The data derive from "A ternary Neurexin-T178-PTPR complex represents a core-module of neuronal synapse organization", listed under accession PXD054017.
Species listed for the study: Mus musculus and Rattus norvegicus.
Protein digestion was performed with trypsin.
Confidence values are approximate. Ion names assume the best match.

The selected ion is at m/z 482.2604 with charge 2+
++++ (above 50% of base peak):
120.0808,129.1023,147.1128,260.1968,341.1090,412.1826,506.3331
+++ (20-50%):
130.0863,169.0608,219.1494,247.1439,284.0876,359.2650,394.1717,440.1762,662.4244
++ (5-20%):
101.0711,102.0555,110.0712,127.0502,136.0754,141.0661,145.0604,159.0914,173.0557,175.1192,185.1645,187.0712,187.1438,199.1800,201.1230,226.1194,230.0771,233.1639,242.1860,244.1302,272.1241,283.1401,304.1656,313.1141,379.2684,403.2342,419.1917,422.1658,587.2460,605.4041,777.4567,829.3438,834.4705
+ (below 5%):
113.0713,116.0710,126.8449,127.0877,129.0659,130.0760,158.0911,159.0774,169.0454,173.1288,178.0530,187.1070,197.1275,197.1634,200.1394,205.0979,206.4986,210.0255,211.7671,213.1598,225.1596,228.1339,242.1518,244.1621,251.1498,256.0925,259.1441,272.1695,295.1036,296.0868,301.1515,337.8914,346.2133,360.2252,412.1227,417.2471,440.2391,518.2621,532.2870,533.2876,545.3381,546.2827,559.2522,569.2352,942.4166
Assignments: y1 at 147.1128; y2 at 260.1968; y3 at 359.2650; y4 at 506.3331; y5 at 605.4041; y6 at 662.4244; y7 at 777.4567; y8 at 834.4705; b2 at 187.0712; y1-H2O at 129.1023; y1-NH3 at 130.0863; y2-H2O at 242.1860; b2-H2O at 169.0608; b3-H2O at 284.0876; b4-H2O at 341.1090; b5-H2O at 440.1762; b6-H2O at 587.2460; a1 at 102.0555; a2 at 159.0774; GD-CO internal at 145.0604; GD internal at 173.0557; VL-CO internal at 185.1645; VL internal at 213.1598; VF-CO internal at 219.1494; GDG internal at 230.0771; VF internal at 247.1439; DGV internal at 272.1241; GVF internal at 304.1656; VFV internal at 346.2133; FVL internal at 360.2252; GVFV internal at 403.2342; DGVF internal at 419.1917; F immonium at 120.0808
Proposed sequence: EGDGVFVLK [confident]
Modified residues: none; Formula: C44H70N10O14; Monoisotopic mass: 962.5073 Da; Precursor mass error: -1.1 ppm; Intensity explained: 69%; Bond coverage: 8 of 8; From protein: Immunoglobulin superfamily member 3 (Igsf3, A0A8I6AJX2); Species: Rattus norvegicus; Neutral mass: 962.506 Da